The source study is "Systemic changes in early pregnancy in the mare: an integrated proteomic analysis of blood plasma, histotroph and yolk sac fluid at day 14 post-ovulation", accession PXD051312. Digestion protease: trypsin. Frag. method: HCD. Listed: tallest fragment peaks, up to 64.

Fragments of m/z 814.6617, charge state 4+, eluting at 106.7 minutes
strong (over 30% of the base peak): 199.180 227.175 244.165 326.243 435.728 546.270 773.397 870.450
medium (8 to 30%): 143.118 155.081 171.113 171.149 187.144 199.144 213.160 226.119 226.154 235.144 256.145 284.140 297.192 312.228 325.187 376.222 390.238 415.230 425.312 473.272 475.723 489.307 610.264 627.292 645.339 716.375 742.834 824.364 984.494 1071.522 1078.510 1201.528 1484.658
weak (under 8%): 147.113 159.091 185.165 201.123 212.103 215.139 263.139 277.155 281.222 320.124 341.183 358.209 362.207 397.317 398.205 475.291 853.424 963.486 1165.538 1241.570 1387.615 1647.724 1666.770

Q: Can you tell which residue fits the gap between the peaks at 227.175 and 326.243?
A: Gap of 99.068 observed, consistent with residue mass 99.068 for valine (V).

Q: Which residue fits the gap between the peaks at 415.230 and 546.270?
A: The difference is 131.040, which corresponds to methionine (M), residue mass 131.040.

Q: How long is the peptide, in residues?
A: Its length is 29 residues.

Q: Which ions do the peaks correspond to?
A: y1 +K (147.113); y2 +P (244.165); y3 +N (358.209); y4 +G (415.230); y5 +M (546.270); y6 +V (645.339); y7 +A (716.375); y8 +G (773.397); y9 +P (870.450); y9^2 (435.728); y10 +N (984.494); y11 +S (1071.522); y20^2 (1078.510); b2 +LL (227.175); b3 +V (326.243); b4 +V (425.312); y2-H2O (226.154); y3-NH3 (341.183); y4-NH3 (398.205); y9-NH3 (853.424); a2 (199.180); a4 (397.317); internal AV-CO (143.118); internal PG (155.081); internal AV (171.113); internal VV-CO (171.149); internal LV-CO (185.165); internal VV (199.144); internal LS (201.123); internal NP (212.103); internal LV (213.160); internal PGA (226.119); internal VY-CO (235.144); internal PW-CO (256.145); internal VY (263.139); internal PW (284.140); internal LVV (312.228); internal FGD (320.124); internal PGAV (325.187); internal VVY (362.207); internal LVVY (475.291); Imm-W (159.091)

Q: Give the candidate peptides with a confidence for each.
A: {"LLVVYPWTQRFFDSFGDLSNPGAVMGNPK": "almost certain, 99%"}

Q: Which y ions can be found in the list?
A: y1, y2, y3, y4, y5, y6, y7, y8, y9, y10, y11 and y20.

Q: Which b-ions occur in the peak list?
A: b2, b3 and b4.

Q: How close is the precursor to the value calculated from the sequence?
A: Calculated m/z: 814.6628; error: -1.4 ppm.

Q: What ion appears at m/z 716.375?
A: At m/z 716.375 the ion is y7, which denotes the last 7 residues (AVMGNPK), charge 1+.